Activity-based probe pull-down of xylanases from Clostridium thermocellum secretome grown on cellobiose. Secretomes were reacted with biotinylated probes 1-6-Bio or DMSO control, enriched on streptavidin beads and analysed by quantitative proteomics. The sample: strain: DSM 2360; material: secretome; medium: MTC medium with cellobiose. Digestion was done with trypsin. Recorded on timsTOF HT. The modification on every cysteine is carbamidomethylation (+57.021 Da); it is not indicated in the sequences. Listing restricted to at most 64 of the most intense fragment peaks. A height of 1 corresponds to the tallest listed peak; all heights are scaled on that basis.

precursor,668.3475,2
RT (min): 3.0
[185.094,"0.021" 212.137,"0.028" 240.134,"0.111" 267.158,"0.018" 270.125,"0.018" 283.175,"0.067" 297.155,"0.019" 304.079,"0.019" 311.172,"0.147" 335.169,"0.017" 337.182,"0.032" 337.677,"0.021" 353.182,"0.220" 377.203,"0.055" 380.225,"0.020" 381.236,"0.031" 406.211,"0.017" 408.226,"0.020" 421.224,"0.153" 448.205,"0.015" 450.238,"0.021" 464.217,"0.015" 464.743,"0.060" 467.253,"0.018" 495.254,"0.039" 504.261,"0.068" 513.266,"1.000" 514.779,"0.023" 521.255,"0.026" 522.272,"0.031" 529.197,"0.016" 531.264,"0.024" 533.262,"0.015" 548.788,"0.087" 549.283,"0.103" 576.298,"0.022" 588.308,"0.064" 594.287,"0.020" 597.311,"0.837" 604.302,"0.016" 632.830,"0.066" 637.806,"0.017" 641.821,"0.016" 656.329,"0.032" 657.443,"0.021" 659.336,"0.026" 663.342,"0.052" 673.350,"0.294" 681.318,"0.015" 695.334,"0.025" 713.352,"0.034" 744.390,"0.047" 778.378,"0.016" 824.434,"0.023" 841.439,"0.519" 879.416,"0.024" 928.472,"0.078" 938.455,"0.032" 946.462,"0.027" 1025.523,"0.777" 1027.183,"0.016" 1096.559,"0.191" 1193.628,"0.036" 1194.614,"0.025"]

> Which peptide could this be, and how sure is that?
AAPAPSPAPAQETK (confidence 99%)

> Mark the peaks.
y3 = 377.20, y5 = 576.30, y6 = 673.35, y7 = 744.39, y8 = 841.44, y8 2+ = 421.22, y9 = 928.47, y9 2+ = 464.74, y10 = 1025.52, y10 2+ = 513.27, y11 = 1096.56, y11 2+ = 548.79, y12 2+ = 597.31, y13 2+ = 632.83, b3 = 240.13, b4 = 311.17, b5 = 408.23, b6 = 495.25, b8 = 663.34, y6-NH3 = 656.33, y10-H2O 2+ = 504.26, y12-H2O 2+ = 588.31, a3 = 212.14, a4 = 283.18, a5 = 380.23, p-H2O 2+ = 659.34, int(PAQ) = 297.16, int(PAPS) = 353.18, int(PAPAQE) = 594.29